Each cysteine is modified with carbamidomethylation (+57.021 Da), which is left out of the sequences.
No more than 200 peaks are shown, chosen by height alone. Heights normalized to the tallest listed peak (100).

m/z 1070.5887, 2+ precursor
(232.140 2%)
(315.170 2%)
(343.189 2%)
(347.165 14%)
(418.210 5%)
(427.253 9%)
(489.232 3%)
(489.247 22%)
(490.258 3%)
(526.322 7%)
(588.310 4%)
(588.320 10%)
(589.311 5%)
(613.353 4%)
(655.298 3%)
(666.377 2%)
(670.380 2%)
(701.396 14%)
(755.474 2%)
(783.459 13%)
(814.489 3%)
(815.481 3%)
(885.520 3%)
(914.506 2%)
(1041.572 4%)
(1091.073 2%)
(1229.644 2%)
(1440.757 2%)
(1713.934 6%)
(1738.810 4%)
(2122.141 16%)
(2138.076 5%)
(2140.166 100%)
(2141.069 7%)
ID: LAEIVSGLQETNALLVAAN(deam)GR - 0.98
Modifications: deamidation on N19 | Chemical formula: C92H158N26O32 | Calculated monoisotopic mass: 2139.1535 Da | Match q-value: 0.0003 | Observed mass: 2139.163 Da | Order not fixed by the main ion series: L1-I4, E10-N12, G20-R21
Peak annotations: y2 +GR 232.140 | y3 +N(deam) 347.165 | y4 +A 418.210 | y5 +A 489.247 | y6 +V 588.310 | y7 +L 701.396 | y8 +L 814.489 | y9 +A 885.520 | y12 +ETN 1229.644 | y17 1713.934 | b4 427.253 | b5 +V 526.322 | b6 +S 613.353 | b7 +G 670.380 | b8 +L 783.459 | precursor 2140.166

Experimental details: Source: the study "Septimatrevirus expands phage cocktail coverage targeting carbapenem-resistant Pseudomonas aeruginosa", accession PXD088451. Protein digestion was performed with trypsin. Acquired on timsTOF HT.